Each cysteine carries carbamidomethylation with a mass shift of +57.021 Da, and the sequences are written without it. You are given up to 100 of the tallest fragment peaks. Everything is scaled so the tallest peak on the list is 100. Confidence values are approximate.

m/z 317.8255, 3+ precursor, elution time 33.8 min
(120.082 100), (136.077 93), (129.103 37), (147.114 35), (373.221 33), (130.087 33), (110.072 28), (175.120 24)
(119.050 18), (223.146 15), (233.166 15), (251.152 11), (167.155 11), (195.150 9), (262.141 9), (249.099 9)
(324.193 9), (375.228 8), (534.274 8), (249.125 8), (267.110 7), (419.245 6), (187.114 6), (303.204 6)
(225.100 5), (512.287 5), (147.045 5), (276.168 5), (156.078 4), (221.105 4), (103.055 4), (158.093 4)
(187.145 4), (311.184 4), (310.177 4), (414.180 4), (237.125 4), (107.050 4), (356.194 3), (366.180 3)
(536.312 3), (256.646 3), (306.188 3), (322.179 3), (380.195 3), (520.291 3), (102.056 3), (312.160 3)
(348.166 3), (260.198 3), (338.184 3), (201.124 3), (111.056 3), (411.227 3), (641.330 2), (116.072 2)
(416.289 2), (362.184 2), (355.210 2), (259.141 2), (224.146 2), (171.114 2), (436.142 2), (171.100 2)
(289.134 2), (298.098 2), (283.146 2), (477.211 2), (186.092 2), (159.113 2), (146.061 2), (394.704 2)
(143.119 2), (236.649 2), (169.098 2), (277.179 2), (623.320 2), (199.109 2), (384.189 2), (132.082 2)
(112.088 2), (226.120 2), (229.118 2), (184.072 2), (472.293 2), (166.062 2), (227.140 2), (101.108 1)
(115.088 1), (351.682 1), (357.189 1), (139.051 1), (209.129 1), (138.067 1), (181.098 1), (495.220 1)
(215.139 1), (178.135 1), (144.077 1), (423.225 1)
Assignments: 147.114 y1, 262.141 y2, 375.228 y3, 512.287 y4, 256.646 y4^2, 641.330 y5, 394.704 y6^2, 129.103 y1-H2O, 130.087 y1-NH3, 623.320 y5-H2O, 312.160 y5-H2O^2, 283.146 a2, 201.124 int. LD-CO, 229.118 int. LD, 249.099 int. EH-H2O, 251.152 int. HL, 267.110 int. EH, 362.184 int. EHL-H2O, 366.180 int. HLD, 380.195 int. EHL, 414.180 int. FEH, 495.220 int. EHLD, 101.108 imm(K), 102.056 imm(E), 110.072 imm(H), 120.082 imm(F), 136.077 imm(Y)
Top hit: YFEHLDK
Est. probability: 0.99
Modifications: none; Intensity explained: 57%; Bond coverage: 6 of 6; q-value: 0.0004; Measured neutral mass: 950.455 Da; Order not shown by the fragments: none

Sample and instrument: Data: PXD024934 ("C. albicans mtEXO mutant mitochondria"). This one is from Candida albicans. Recorded for this sample: material: isolated mitochondria; extract: FASP trypsin digest. Digestion was done with trypsin. Instrument: LTQ Orbitrap Elite; fragmentation: HCD.